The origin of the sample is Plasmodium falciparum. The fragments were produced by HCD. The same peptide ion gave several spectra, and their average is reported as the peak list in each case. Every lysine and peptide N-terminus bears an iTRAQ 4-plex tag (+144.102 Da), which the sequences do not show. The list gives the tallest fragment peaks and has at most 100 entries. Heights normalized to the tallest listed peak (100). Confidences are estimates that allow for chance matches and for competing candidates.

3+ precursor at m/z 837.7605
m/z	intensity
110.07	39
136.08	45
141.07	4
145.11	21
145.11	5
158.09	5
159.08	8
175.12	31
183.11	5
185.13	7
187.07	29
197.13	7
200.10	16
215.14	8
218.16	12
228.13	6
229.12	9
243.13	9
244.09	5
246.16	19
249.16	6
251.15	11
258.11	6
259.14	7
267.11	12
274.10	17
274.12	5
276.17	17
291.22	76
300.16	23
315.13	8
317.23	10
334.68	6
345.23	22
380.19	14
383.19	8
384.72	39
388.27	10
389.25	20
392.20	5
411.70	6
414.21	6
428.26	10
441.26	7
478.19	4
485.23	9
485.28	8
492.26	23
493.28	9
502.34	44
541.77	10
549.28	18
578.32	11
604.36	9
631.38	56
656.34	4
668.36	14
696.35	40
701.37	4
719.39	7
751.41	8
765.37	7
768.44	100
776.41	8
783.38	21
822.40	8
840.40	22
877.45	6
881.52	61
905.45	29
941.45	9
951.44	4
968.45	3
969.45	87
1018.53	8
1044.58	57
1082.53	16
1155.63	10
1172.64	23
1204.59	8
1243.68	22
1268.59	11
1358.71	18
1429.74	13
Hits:
1. TVM(+15.99)GFSGELADAQYLHELLTR: 99%
Modified residues: oxidation on M3
Molecular formula: C108[13C]3H175N28[15N]O35S
Identified fragments: [(175.12, "y1+"), (276.17, "y2+"), (389.25, "y3+"), (502.34, "y4+"), (631.38, "y5+"), (768.44, "y6+"), (384.72, "y6++"), (881.52, "y7+"), (441.26, "y7++"), (1044.58, "y8+"), (1172.64, "y9+"), (1243.68, "y10+"), (1358.71, "y11+"), (1429.74, "y12+"), (246.16, "b1+"), (345.23, "b2+"), (492.26, "b3+"), (549.28, "b4+"), (696.35, "b5+"), (783.38, "b6+"), (840.40, "b7+"), (969.45, "b8+"), (1082.53, "b9+"), (1268.59, "b11+"), (158.09, "y1-NH3+"), (259.14, "y2-NH3+"), (751.41, "y6-NH3+"), (1155.63, "y9-NH3+"), (578.32, "y9-NH3++"), (428.26, "b3-CH4SO+"), (485.28, "b4-CH4SO+"), (719.39, "b6-CH4SO+"), (765.37, "b6-H2O+"), (776.41, "b7-CH4SO+"), (822.40, "b7-H2O+"), (905.45, "b8-CH4SO+"), (951.44, "b8-H2O+"), (1018.53, "b9-CH4SO+"), (1204.59, "b11-CH4SO+"), (218.16, "a1+"), (317.23, "a2+"), (668.36, "a5+"), (941.45, "a8+"), (159.08, "GE-CO internal"), (185.13, "LA internal"), (187.07, "GE internal"), (197.13, "LT-H2O internal"), (200.10, "AQ internal"), (215.14, "LT internal"), (243.13, "EL internal"), (251.15, "LH internal"), (258.11, "ADA internal"), (267.11, "HE internal"), (274.10, "SGE internal"), (300.16, "GEL internal"), (315.13, "DAQ internal"), (380.19, "LHE internal"), (414.21, "YLH internal"), (478.19, "DAQY internal"), (493.28, "LHEL internal"), (110.07, "imm H"), (136.08, "imm Y"), (145.11, "intact tag")]